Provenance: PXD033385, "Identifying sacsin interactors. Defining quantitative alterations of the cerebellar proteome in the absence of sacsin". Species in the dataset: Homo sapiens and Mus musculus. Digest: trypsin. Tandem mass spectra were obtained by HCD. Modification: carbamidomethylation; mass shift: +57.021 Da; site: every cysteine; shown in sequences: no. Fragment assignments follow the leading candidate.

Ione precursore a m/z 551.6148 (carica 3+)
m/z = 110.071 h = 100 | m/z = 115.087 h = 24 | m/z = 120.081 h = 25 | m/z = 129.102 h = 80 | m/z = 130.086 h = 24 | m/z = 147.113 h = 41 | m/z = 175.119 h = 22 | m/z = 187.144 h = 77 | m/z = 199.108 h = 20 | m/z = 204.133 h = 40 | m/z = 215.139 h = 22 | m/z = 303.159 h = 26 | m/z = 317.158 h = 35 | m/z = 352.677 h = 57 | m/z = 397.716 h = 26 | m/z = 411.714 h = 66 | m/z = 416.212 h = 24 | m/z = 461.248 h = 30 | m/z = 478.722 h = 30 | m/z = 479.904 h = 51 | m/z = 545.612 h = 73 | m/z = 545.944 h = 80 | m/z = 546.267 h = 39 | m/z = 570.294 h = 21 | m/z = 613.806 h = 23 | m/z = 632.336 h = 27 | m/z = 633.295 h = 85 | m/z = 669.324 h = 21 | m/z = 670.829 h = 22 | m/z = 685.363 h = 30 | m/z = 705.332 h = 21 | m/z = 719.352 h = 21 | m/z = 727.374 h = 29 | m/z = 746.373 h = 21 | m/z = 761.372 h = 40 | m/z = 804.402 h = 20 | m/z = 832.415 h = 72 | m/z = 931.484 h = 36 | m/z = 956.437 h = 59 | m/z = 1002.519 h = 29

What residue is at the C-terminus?
The residue is lysine (K).

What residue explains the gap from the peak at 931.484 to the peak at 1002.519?
Observed 71.035, residue mass 71.037, matched to alanine (A).

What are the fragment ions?
immonium H (110.071) | y1-H2O (129.102) | y1-NH3 (130.086) | y1 (147.113) | b6-H2O++ (317.158) | b7-H2O++ (352.677) | parent-H2O+++ (545.612) | parent-NH3+++ (545.944) | y10++ (570.294) | y11++ (613.806) | y5 (632.336) | y12-NH3++ (669.324) | b7-NH3 (705.332) | y13++ (727.374) | y6 (761.372) | b8-NH3 (804.402) | y7 (832.415) | y8 (931.484) | y9 (1002.519)

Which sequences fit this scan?
- QAVQSHAVAEEEARK | very high

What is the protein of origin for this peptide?
MICOS complex subunit MIC60 (IMMT, Q16891, Homo sapiens), residues 551 to 565; number of other genes with the same peptide: 1.